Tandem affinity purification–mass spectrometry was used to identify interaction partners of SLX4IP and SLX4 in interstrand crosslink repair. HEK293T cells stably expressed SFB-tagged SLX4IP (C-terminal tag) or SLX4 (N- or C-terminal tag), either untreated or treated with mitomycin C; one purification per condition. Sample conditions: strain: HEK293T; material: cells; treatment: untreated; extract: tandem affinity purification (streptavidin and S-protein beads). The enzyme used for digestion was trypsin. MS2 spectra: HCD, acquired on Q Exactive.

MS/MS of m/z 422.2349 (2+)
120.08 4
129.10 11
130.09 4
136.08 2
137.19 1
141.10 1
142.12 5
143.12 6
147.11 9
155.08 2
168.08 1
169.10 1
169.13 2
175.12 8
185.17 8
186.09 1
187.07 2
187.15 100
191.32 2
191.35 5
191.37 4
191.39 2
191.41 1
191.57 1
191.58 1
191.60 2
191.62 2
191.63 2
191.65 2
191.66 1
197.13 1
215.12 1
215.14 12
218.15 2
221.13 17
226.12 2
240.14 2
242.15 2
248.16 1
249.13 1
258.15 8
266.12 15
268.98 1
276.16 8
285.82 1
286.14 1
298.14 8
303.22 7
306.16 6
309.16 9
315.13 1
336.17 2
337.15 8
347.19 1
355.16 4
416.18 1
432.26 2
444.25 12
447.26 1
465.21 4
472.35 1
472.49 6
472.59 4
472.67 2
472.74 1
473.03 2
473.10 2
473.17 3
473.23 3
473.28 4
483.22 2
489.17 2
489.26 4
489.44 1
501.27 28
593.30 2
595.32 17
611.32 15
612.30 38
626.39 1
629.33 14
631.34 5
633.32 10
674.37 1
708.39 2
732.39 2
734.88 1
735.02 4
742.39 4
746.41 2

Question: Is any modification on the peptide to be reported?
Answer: None to report.

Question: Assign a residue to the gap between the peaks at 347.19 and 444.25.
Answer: Difference 97.06, in line with proline (P) (residue mass 97.05).

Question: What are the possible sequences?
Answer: TLQGPAEK, probability 0.99

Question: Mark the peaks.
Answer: 129.10 = y(1)-H2O; 130.09 = y(1)-NH3; 141.10 = internal PA-CO; 147.11 = y(1); 155.08 = internal GP; 169.10 = internal PA; 186.09 = internal QG; 187.15 = a(2); 197.13 = b(2)-H2O; 215.14 = b(2); 226.12 = internal GPA; 242.15 = internal LQ; 258.15 = y(2)-H2O; 276.16 = y(2); 298.14 = internal PAE; 306.16 = y(6)-H2O^2; 347.19 = y(3); 355.16 = internal GPAE; 444.25 = y(4); 501.27 = y(5); 611.32 = y(6)-H2O; 612.30 = y(6)-NH3; 629.33 = y(6)

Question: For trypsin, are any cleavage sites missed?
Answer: It has none.